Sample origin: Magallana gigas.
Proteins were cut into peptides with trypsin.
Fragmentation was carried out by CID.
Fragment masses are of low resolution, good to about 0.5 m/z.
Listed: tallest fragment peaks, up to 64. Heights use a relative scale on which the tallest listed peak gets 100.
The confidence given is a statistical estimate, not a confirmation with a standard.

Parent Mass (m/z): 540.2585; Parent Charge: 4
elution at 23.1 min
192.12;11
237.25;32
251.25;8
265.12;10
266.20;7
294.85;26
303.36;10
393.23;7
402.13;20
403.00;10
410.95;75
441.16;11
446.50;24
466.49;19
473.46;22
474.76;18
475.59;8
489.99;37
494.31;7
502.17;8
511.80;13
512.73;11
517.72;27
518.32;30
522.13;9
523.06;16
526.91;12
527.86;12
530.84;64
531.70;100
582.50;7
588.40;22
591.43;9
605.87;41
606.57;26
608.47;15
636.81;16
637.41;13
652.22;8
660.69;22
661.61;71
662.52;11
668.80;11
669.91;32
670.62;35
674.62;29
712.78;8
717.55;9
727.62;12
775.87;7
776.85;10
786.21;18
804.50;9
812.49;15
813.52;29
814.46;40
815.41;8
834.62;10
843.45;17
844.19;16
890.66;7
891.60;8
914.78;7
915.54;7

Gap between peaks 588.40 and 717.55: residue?
Delta = 129.15; match: glutamate (E) (residue mass 129.04).

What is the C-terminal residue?
Residue: arginine (R).

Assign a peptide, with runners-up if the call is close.
HLKDNPDQMTSSSEDGIKR (confidence 0.99)

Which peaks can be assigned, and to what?
303.36 y2 +KR, 473.46 y4 +GI, 237.25 y4(2+), 588.40 y5 +D, 294.85 y5(2+), 717.55 y6 +E, 804.50 y7 +S, 891.60 y8 +S, 489.99 y9(2+) +S, 605.87 y11(2+) +MT, 669.91 y12(2+) +Q, 727.62 y13(2+) +D, 775.87 y14(2+) +P, 890.66 y16(2+) +DN, 636.81 y17(3+) +K, 674.62 y18(3+) +L, 251.25 b2 +HL, 494.31 b4 +KD, 608.47 b5 +N, 410.95 b7(2+) +PD, 474.76 b8(2+) +Q, 843.45 b15(2+)

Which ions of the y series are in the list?
y2, y4, y5, y6, y7, y8, y9, y11, y12, y13, y14, y16, y17 and y18.

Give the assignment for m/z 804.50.
At m/z 804.50 the ion is y7, which denotes the last 7 residues (SEDGIKR), charge 1+.

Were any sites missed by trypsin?
2, C-terminal to K3 and K18.